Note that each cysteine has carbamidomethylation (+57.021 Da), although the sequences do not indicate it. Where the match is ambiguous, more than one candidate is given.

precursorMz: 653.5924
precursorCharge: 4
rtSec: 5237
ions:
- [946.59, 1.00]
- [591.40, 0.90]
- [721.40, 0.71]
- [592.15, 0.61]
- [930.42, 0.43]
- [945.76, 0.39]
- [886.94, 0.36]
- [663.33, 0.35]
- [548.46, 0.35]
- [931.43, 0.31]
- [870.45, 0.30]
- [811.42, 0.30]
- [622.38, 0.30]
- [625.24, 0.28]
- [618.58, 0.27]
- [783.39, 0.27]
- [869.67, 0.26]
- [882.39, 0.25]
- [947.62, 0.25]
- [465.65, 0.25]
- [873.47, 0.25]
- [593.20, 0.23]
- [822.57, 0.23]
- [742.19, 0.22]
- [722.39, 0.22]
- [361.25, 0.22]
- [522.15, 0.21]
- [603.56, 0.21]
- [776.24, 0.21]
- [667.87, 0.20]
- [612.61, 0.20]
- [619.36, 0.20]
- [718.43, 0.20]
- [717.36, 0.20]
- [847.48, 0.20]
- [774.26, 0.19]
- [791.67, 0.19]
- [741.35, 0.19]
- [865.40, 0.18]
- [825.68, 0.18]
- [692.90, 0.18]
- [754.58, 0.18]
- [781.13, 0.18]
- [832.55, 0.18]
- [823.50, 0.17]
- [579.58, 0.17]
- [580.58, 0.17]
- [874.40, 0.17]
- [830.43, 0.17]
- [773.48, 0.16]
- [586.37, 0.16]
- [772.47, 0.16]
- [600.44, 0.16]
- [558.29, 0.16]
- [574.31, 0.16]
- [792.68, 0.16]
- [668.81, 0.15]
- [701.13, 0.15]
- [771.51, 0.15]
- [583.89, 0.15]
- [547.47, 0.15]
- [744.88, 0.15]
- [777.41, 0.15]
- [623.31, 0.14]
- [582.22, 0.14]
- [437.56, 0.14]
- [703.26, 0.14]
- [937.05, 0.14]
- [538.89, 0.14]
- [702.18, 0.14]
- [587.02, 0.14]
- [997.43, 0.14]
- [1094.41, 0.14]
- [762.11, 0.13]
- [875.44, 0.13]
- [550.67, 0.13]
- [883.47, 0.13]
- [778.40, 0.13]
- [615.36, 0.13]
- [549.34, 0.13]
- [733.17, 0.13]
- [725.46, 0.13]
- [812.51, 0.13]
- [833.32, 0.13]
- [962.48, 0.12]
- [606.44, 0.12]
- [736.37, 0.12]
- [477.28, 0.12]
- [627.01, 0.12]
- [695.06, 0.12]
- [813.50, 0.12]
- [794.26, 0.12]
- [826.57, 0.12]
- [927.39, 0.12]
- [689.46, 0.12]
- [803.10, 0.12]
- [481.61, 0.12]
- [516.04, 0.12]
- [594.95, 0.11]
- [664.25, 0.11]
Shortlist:
* YK(+8.01)GQHVPGSPFQFTVGPLGEGGAHK(+8.01)	99%
Mass error: +3.5 ppm | Bonds covered: 9 of 24 | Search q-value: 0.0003 | Taxon: Homo sapiens | Measured neutral mass: 2610.340 Da | Stretches of unproven order: Y1-H5, P7-S9, P10-Q12, T14-V15, P17-L18, G19-E20, G21-K25
Fragment assignments:
mz,ion
477.28,y5
622.38,b5
623.31,b5 iso1
663.33,y7
664.25,y7 iso1
667.87,b12(2+)
721.40,b6
722.39,b6 iso1
741.35,b13(2+)
873.47,y9
874.40,y9 iso1
930.42,y10
931.43,y10 iso1
945.76,y19(2+)
962.48,b9

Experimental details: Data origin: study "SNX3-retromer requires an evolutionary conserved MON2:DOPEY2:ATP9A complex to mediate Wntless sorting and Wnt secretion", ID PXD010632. The sample material stems from Homo sapiens. Experimental condition: strain: RPE-1; material: cell lysate; extract: GFP nanotrap immunoprecipitation; silac channels: GFP (light), GFP-SNX3 (medium), GFP-SNX12 (heavy). Proteins were cut into peptides with trypsin. Spectra from LTQ Orbitrap Velos, fragmentation method CID. Low-resolution MS/MS; allow 0.5 m/z on fragment masses.